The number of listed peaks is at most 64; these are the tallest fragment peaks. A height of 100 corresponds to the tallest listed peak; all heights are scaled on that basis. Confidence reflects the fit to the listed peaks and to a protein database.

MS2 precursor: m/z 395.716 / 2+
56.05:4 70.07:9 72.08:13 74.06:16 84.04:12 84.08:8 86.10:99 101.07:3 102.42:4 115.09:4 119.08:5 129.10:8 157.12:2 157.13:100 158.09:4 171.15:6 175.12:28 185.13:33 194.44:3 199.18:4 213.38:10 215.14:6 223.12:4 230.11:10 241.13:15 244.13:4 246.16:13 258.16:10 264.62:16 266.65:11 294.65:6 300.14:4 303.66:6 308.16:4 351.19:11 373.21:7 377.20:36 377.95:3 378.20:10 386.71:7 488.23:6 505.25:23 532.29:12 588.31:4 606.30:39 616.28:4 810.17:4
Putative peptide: ALTQMAR (99%)
Theoretical neutral mass: 789.4167 Da | Share of listed intensity explained: 70% | Cleavages seen: 5 of 6 | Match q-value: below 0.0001 | Order not fixed by the main ion series: A1-L2
Marked peaks: 175.12 [y1] | 246.16 [y2] | 377.20 [y3] | 505.25 [y4] | 606.30 [y5] | 303.66 [y5++] | 185.13 [b2] | 158.09 [y1-NH3] | 488.23 [y4-NH3] | 294.65 [y5-H2O++] | 351.19 [y6-H2O++] | 157.13 [a2] | 386.71 [p-H2O++] | 215.14 [internal LT] | 230.11 [internal TQ] | 74.06 [imm(T)] | 84.04 [imm(Q-NH3)] | 86.10 [imm(L/I)] | 101.07 [imm(Q)]

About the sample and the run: Sample organism: Maribacter sp. MAR_2009_72. Recorded for this sample: strain: MAR_2009_72 (DSM 29384); material: cells; medium: HaHa_100V with 0.3 g/L casamino acids; treatment: galactose; dose: 2 g/L; time: harvest at OD600 0.25. The enzyme used for digestion was trypsin. The mass spectrometer used was Q Exactive HF, with HCD as the fragmentation method.